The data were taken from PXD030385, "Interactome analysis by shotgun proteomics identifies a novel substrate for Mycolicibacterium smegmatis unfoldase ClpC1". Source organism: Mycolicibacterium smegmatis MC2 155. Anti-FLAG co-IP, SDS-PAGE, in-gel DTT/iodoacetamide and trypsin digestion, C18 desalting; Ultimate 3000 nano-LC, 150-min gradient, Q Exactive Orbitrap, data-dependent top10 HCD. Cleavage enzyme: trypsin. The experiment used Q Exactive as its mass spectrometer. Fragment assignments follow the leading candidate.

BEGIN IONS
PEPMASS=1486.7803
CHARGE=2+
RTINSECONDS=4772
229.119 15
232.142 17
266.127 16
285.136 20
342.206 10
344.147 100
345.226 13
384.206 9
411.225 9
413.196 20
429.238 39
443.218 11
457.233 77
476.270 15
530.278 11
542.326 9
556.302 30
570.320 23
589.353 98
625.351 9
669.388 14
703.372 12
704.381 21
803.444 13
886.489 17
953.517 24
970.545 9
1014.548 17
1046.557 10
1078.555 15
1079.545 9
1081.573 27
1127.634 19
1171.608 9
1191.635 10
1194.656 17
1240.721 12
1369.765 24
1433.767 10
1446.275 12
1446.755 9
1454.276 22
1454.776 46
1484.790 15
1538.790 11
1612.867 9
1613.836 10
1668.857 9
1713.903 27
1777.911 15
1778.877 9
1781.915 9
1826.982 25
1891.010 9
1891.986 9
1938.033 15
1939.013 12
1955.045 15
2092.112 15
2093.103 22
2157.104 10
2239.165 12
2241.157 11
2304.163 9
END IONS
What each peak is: y2 = 232.142; y3 = 345.226; y4 = 476.270; y5 = 589.353; y6 = 704.381; y7 = 803.444; y9 = 1078.555; y10 = 1191.635; y12 = 1433.767; y15 = 1777.911; b2 = 229.119; b3 = 344.147; b4 = 457.233; b5 = 570.320; b6 = 669.388; b8 = 953.517; b9 = 1081.573; b10 = 1194.656; b13 = 1538.790; y8-CH4SO = 886.489; y9-CH4SO = 1014.548; y10-CH4SO = 1127.634; y11-CH4SO = 1240.721; y12-CH4SO = 1369.765; y13-CH4SO = 1484.790; y15-CH4SO = 1713.903; y16-CH4SO = 1826.982; y17-CH4SO = 1955.045; y18-CH4SO = 2092.112; y19-CH4SO = 2239.165; b12-H2O²⁺ = 703.372; a4 = 429.238; a5 = 542.326; prec-CH4SO²⁺ = 1454.276; int HQ = 266.127; int FH = 285.136; int DII = 342.206; int VFH = 384.206; int FHQ = 413.196; prec-CH4SO²⁺+i = 1454.776; y18-CH4SO+i = 2093.103
Candidate peptides:
#1 IDDIIVFHQLTQDEIIQM(ox)VDLMIGR isolated at M+1: strong
#2 IDDIIVFHQLTQ(deam)DEIIQM(ox)VDLMIGR: very weak
Deamidation and a 13C precursor both add about 1 Da.
Modified residues: oxidation on M18 | Chemical formula: C131H215N33O41S2 | Bond coverage: 17 of 24 | Protein match: ATP-dependent Clp protease ATP-binding subunit ClpC1 (clpC1, A0R574) | Species: Mycolicibacterium smegmatis | Measured neutral mass: 2971.546 Da (M+1 peak) | Order not shown by the fragments: I1-D2, F7-H8, T11-D13, E14-I15, Q17-M18, G24-R25